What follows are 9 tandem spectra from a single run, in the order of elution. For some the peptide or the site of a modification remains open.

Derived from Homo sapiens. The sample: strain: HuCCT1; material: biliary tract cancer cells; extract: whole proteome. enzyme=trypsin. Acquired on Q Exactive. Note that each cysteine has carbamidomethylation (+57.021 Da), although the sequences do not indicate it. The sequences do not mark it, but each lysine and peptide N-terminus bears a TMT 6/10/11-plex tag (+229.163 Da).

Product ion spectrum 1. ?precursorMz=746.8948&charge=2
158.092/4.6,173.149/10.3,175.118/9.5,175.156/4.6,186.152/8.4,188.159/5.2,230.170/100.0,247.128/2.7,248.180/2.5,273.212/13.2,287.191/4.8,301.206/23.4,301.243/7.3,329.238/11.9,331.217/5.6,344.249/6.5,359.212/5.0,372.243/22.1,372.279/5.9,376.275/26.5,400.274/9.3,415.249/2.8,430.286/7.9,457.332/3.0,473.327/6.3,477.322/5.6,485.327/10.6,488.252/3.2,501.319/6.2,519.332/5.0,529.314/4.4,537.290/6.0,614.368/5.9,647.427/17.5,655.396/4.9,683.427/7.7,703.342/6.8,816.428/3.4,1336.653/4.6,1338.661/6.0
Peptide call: EQ[Deamidated]SQLTATQTR, probability 65%; EQSQ[Deamidated]LTATQTR, probability 15%; none of these, probability 20%
Positional isomers that this scan does not fully resolve.
Observed mass: 1491.775 Da
Explained peaks, taking the likeliest candidate:
* 158.09 = y1-NH3
* 175.12 = y1
* 230.17 = intact tag
* 331.22 = a1
* 359.21 = b1
* 488.25 = b2
* 703.34 = b4
* 816.43 = b5

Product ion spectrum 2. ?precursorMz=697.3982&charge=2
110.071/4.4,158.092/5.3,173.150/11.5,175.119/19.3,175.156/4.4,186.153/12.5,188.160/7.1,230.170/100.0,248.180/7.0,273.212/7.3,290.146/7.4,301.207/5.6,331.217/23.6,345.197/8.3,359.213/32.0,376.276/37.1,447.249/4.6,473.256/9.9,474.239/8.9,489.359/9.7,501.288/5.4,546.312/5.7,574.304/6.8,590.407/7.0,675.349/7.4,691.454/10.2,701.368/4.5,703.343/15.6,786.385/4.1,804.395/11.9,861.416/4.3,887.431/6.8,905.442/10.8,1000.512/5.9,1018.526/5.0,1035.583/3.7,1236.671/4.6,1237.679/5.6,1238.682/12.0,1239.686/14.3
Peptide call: ENTQ[Deamidated]TTIK, probability 95%
Modified residues: deamidation on Q4 | Formula: C54[13C]8H106N12[15N]2O21 | Taxon: Homo sapiens | Observed mass: 1392.782 Da
Explained peaks:
* 230.17 = intact tag
* 331.22 = a1
* 359.21 = b1
* 376.28 = y1
* 473.26 = b2
* 489.36 = y2
* 546.31 = a3
* 574.30 = b3
* 590.41 = y3
* 675.35 = a4
* 691.45 = y4
* 703.34 = b4
* 786.39 = b5-H2O
* 804.40 = b5
* 887.43 = b6-H2O
* 905.44 = b6
* 1000.51 = b7-H2O
* 1018.53 = b7
* 1035.58 = y7

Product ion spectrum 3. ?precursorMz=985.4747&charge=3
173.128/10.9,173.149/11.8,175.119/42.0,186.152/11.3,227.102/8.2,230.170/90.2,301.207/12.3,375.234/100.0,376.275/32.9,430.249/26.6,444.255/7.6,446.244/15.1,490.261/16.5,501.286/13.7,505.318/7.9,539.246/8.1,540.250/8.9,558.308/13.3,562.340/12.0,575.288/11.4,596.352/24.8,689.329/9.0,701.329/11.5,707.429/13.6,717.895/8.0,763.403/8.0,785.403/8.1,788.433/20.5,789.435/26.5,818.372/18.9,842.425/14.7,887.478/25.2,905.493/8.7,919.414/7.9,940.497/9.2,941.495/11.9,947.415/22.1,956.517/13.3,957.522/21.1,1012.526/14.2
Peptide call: SEENEEPMETDQN[Deamidated]AKEEEK, probability 75%; SEENEEPMETDQ[Deamidated]NAKEEEK, probability 20%
Positional isomers that this scan does not fully resolve.
Taxon: Homo sapiens | Observed mass: 2953.402 Da
Explained peaks, taking the likeliest candidate:
* 230.17 = intact tag
* 376.28 = y1
* 446.24 = b2
* 505.32 = y2
* 575.29 = b3
* 596.35 = y6++
* 689.33 = b4
* 717.90 = y8++
* 763.40 = y4
* 818.37 = b5
* 919.41 = a6
* 947.42 = b6

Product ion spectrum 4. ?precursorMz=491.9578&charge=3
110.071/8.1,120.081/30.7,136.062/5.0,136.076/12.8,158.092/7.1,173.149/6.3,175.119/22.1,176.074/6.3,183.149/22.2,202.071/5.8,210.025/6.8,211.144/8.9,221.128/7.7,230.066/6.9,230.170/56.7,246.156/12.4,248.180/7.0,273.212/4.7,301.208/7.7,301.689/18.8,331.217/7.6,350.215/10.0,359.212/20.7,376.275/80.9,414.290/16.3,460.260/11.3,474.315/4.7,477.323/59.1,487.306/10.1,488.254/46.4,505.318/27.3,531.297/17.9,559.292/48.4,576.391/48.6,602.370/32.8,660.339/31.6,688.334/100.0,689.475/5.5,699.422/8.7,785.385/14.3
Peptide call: EEAQ[Deamidated]PIVTK, probability 99%
Modified residues: deamidation on Q4 | Formula: C60[13C]8H114N12[15N]2O21 | Taxon: Homo sapiens | Observed mass: 1472.852 Da
Explained peaks:
* 183.15 = int PI-CO
* 211.14 = int PI
* 230.17 = intact tag
* 331.22 = a1
* 359.21 = b1
* 376.28 = y1
* 460.26 = a2
* 477.32 = y2
* 488.25 = b2
* 531.30 = a3
* 559.29 = b3
* 576.39 = y3
* 660.34 = a4
* 688.33 = b4
* 689.48 = y4
* 785.39 = b5

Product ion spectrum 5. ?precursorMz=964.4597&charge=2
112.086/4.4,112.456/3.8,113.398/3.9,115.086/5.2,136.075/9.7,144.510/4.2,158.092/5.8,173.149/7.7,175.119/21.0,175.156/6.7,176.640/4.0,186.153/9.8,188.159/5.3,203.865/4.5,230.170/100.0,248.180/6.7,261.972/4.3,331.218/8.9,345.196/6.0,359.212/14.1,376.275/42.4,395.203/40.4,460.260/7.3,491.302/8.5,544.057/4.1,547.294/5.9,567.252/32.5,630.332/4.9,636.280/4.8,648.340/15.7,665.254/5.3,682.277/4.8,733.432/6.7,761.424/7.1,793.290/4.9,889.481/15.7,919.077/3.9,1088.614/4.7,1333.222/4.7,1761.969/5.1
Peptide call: ETSTLQVEQ[Deamidated]N[Deamidated]GDYGR, probability 90%; ETSTLQVEQN[Deamidated]GDYGR picked at isotope +1, probability 10%
The 1 Da shift has two readings: isotope or deamidation.
Modified residues: deamidation on Q9 and deamidation on N10 | Formula: C77[13C]4H127N20[15N]O33 | Taxon: Homo sapiens | Observed mass: 1926.905 Da
Explained peaks, taking the likeliest candidate:
* 112.09 = R-NH3 immonium
* 136.08 = Y immonium
* 158.09 = y1-NH3
* 175.12 = y1
* 230.17 = intact tag
* 331.22 = a1
* 359.21 = b1
* 395.20 = y3
* 460.26 = b2
* 547.29 = b3
* 567.25 = y5
* 630.33 = b4-H2O
* 648.34 = b4
* 665.25 = y6-NH3
* 682.28 = y6
* 733.43 = a5
* 761.42 = b5
* 889.48 = b6

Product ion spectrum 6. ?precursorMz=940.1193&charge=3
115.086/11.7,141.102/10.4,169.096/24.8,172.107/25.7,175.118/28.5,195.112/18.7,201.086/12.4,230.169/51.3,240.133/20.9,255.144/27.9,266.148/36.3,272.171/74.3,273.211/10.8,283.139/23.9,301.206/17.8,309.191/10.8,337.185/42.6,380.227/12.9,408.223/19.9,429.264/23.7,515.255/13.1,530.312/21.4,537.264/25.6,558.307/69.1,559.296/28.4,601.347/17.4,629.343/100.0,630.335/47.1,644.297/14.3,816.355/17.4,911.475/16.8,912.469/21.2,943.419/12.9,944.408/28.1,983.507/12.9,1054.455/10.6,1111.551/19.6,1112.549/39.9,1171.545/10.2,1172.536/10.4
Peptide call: AQEAPGQAEPPAAAEVQGAGN[Deamidated]ENEPR, probability 70%; AQEAPGQ[Deamidated]AEPPAAAEVQGAGNENEPR, probability 15%; AQEAPGQAEPPAAAEVQ[Deamidated]GAGNENEPR, probability 10%
Positional isomers that this scan does not fully resolve.
Taxon: Homo sapiens | Observed mass: 2817.336 Da
Explained peaks, taking the likeliest candidate:
* 141.10 = int AP-CO
* 169.10 = int AP
* 175.12 = y1
* 195.11 = int PP
* 201.09 = int EA
* 230.17 = intact tag
* 240.13 = int PAA
* 255.14 = y2-NH3
* 266.15 = int PPA
* 272.17 = y2
* 273.21 = a1
* 283.14 = int PGQ
* 301.21 = b1
* 337.19 = int PPAA
* 408.22 = int PPAAA
* 429.26 = b2
* 515.26 = y4
* 530.31 = a3
* 537.26 = int PPAAAE
* 558.31 = b3
* 601.35 = a4
* 629.34 = b4
* 644.30 = y5
* 911.48 = b7
* 944.41 = y9
* 1054.46 = y10-H2O
* 1111.55 = b9

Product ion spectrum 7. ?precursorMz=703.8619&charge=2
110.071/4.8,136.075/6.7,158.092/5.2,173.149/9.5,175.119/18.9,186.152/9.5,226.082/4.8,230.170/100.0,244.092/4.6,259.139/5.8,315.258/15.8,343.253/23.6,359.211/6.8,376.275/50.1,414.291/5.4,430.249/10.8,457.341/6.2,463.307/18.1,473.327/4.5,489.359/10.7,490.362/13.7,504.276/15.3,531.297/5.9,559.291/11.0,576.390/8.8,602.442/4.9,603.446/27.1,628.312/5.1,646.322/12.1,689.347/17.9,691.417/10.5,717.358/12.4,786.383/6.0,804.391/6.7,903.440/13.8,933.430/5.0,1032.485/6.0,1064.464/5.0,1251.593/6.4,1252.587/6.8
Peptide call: LACDVDQ[Deamidated]VTR, probability 99%
Modified residues: deamidation on Q7 | Formula: C55[13C]4H100N15[15N]O21S | Taxon: Homo sapiens | Observed mass: 1405.709 Da
Explained peaks:
* 158.09 = y1-NH3
* 175.12 = y1
* 230.17 = intact tag
* 259.14 = y2-NH3
* 315.26 = a1
* 343.25 = b1
* 414.29 = b2
* 504.28 = y4
* 689.35 = b4
* 903.44 = b6
* 1032.49 = b7
* 1064.46 = y9

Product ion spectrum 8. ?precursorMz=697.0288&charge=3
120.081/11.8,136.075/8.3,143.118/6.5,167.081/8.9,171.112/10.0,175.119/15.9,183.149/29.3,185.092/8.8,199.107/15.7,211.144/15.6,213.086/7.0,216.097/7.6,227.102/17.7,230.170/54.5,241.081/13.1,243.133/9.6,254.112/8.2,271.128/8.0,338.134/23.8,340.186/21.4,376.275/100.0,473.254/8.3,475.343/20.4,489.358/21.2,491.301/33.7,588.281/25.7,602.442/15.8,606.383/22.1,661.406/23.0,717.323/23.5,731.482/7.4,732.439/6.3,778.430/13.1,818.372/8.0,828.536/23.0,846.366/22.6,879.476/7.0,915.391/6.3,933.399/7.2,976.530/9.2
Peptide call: N[Deamidated]QDEESQEAPELLK, probability 60%; NQ[Deamidated]DEESQEAPELLK, probability 40%
Positional isomers that this scan does not fully resolve.
Taxon: Homo sapiens | Observed mass: 2088.065 Da
Explained peaks, taking the likeliest candidate:
* 230.17 = intact tag
* 340.19 = int PEL
* 376.28 = y1
* 473.25 = b2
* 489.36 = y2
* 588.28 = b3
* 602.44 = y3
* 717.32 = b4
* 731.48 = y4
* 818.37 = a5
* 828.54 = y5
* 846.37 = b5
* 915.39 = b6-H2O
* 933.40 = b6

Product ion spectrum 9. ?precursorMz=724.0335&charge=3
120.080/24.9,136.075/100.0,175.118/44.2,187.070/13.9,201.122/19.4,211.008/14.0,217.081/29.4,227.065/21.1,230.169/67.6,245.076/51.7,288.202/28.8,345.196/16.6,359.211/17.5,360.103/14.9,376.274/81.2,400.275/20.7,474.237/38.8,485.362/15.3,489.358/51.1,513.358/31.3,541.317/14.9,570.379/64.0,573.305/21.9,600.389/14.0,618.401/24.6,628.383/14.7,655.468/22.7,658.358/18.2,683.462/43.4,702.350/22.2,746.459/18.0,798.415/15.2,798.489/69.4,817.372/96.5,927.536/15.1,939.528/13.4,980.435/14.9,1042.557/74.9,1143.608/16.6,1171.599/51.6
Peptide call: EDVQ[Deamidated]DYSEDLQEIK, probability 99%
Modified residues: deamidation on Q4 | Formula: C88[13C]8H150N18[15N]2O36 | Taxon: Homo sapiens | Observed mass: 2169.079 Da
Explained peaks:
* 136.08 = Y immonium
* 230.17 = intact tag
* 359.21 = b1
* 376.27 = y1
* 474.24 = b2
* 489.36 = y2
* 573.31 = b3
* 600.39 = y3-H2O
* 618.40 = y3
* 702.35 = b4
* 746.46 = y4
* 817.37 = b5
* 980.44 = b6